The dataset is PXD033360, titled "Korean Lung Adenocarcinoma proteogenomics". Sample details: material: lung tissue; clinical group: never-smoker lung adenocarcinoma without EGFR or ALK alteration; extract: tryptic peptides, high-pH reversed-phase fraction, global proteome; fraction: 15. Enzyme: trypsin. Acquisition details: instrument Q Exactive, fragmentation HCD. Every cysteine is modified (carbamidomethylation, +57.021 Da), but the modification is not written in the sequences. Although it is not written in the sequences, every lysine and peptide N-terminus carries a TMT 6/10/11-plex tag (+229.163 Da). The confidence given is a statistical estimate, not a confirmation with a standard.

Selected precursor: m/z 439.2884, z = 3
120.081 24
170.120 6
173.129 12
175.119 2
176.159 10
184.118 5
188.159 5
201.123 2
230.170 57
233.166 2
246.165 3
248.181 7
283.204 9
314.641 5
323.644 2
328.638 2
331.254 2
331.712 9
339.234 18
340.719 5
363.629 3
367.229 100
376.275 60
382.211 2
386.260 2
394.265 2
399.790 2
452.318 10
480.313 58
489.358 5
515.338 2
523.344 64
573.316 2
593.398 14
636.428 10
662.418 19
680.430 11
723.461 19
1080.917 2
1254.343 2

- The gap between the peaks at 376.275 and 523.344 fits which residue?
  They sit 147.069 apart, and that matches phenylalanine (F) (residue mass 147.068).

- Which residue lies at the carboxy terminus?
  Residue: lysine (K).

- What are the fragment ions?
  376.275 -> y1 +K, 523.344 -> y2 +F, 636.428 -> y3 +L, 723.461 -> y4 +S, 367.229 -> b1 +H, 184.118 -> b1++, 480.313 -> b2 +L, 593.398 -> b3 +L, 680.430 -> b4 +S, 340.719 -> b4++, 662.418 -> b4-H2O, 331.712 -> b4-H2O++, 339.234 -> a1, 452.318 -> a2, 173.129 -> internal LS-CO, 201.123 -> internal LS, 120.081 -> F immonium, 230.170 -> tag ion

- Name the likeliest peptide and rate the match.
  HLLSLFK
Match confidence: near certain, 99%
Alternatives: none

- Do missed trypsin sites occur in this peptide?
  The peptide contains none.

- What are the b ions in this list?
  b1, b2, b3 and b4.

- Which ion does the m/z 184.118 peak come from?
  At m/z 184.118 the ion is b1++, which denotes the first residue (H), charge 2+.

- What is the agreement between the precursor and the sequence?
  The error is +0.3 ppm, given a calculated m/z of 439.2883.